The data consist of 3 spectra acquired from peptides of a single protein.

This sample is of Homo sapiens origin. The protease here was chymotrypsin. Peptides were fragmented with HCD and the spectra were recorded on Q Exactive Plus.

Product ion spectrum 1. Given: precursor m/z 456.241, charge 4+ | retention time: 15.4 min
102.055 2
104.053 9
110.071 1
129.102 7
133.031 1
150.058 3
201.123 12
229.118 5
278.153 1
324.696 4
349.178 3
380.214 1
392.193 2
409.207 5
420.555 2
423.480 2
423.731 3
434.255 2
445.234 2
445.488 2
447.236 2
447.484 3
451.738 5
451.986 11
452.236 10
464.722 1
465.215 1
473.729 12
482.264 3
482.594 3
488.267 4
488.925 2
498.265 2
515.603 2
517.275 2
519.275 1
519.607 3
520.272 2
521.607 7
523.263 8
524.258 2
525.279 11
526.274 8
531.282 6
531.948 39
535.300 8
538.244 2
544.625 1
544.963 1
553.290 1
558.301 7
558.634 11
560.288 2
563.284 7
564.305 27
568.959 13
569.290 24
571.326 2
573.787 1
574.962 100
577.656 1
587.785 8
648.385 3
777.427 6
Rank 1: VETKRRC[Carbamidomethyl]DELTRKM 99%
Annotation:
- 102.055: imm E
- 104.053: imm M
- 150.058: y1
- 201.123: a2
- 229.118: b2
- 278.153: y2
- 324.696: y5²⁺
- 349.178: b8³⁺
- 380.214: y6-H2O²⁺
- 392.193: b9³⁺
- 434.255: y3
- 451.738: precursor-H2O⁴⁺
- 451.986: precursor-NH3⁴⁺
- 452.236: precursor-NH3⁴⁺ iso1
- 498.265: y11³⁺
- 515.603: b12³⁺
- 523.263: b8²⁺
- 531.948: y12³⁺
- 535.300: y4
- 558.301: b13³⁺
- 558.634: b13³⁺ iso1
- 574.962: y13³⁺
- 587.785: b9²⁺
- 648.385: y5
- 777.427: y6

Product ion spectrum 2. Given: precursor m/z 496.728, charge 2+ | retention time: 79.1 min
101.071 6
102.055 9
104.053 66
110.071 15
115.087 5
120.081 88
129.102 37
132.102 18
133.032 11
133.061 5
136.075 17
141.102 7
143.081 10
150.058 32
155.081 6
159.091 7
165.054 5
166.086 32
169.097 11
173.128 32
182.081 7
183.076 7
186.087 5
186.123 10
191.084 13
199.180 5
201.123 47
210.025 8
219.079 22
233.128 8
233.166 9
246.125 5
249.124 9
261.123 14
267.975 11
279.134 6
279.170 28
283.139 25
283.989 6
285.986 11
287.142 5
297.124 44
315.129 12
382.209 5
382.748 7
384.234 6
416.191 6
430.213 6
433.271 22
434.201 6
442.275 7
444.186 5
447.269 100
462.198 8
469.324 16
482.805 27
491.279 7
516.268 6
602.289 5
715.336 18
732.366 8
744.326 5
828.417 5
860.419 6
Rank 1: EANFPANVM 99%
Annotation:
- 102.055: a1
- 104.053: imm M
- 120.081: imm F
- 150.058: y1
- 183.076: b2-H2O
- 249.124: y2
- 283.139: internal PAN
- 297.124: b3-H2O
- 315.129: b3
- 382.209: internal PANV
- 416.191: y4-H2O
- 434.201: y4
- 444.186: b4-H2O
- 462.198: b4
- 744.326: b7

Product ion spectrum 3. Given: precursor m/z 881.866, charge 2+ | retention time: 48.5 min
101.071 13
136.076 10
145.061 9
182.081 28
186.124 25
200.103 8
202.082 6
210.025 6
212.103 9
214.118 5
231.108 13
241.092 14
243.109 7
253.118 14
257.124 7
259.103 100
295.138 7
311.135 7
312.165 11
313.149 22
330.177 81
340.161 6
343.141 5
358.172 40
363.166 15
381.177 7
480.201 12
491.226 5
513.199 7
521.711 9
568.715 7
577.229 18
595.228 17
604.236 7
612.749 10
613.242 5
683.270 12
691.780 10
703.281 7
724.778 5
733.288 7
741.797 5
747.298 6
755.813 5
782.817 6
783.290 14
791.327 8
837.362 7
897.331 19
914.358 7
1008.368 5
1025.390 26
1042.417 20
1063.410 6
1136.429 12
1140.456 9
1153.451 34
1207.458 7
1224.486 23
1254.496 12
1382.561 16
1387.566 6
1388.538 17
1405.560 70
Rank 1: GSNVPNMHN[Deamidated]GMNQQAY 95%
Annotation:
- 101.071: imm Q
- 136.076: imm Y
- 145.061: b2
- 182.081: y1
- 186.124: internal NV-CO
- 200.103: internal QA
- 202.082: internal SN
- 212.103: internal PN
- 214.118: internal NV
- 231.108: a3
- 241.092: b3-H2O
- 243.109: internal NQ
- 253.118: y2
- 257.124: internal QQ
- 259.103: b3
- 330.177: a4
- 340.161: b4-H2O
- 343.141: internal PNM
- 358.172: b4
- 363.166: y3-H2O
- 381.177: y3
- 480.201: internal PNMH
- 491.226: y4-H2O
- 595.228: internal PNMHN[Deamidated]
- 691.780: b13²⁺
- 703.281: y12²⁺
- 747.298: b14-NH3²⁺
- 755.813: b14²⁺
- 782.817: b15-NH3²⁺
- 791.327: b15²⁺
- 837.362: b8
- 1140.456: b11
- 1254.496: b12
- 1382.561: b13
- 1388.538: y12-NH3
- 1405.560: y12

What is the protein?
Probable ATP-dependent RNA helicase DDX5 (DDX5, P17844).

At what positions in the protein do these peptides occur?
EANFPANVM (98-106), VETKRRCDELTRKM (348-361), GSNVPNMHNGMNQQAY (578-593).

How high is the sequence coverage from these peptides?
The coverage comes to 39 of 614 residues, or 6%.